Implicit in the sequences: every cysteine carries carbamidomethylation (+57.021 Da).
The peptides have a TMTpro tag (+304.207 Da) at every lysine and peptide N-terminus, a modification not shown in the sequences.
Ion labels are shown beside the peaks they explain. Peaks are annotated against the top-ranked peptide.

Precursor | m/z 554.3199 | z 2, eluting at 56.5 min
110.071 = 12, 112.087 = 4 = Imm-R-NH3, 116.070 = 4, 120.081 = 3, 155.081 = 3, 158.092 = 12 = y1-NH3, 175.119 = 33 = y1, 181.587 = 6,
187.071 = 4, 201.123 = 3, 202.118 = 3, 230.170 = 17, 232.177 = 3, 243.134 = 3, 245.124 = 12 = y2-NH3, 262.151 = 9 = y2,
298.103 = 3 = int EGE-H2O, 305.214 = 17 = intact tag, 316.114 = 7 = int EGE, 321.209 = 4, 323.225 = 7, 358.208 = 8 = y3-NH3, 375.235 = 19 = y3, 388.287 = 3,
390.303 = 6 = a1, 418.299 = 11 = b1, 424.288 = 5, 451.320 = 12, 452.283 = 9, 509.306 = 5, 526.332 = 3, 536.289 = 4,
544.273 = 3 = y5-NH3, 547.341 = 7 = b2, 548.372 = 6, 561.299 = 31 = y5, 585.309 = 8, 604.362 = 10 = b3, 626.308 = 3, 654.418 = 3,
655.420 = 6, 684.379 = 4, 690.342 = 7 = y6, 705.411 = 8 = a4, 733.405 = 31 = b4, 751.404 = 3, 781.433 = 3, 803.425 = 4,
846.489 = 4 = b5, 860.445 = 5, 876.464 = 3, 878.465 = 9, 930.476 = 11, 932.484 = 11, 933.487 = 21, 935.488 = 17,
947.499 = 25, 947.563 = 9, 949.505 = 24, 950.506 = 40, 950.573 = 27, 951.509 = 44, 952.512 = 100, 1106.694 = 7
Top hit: LEGEISR - low, 60%; else LEGELSR - low, 40%
The I/L forms fit the peaks equally well.

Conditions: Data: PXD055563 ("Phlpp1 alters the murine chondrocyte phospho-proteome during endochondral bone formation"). Sampled organism(s): Mus musculus. Sample conditions: material: chondrocytes; extract: total protein (unenriched); fraction: 06. The digesting enzyme was trypsin. Instrument of acquisition: Orbitrap Fusion Lumos.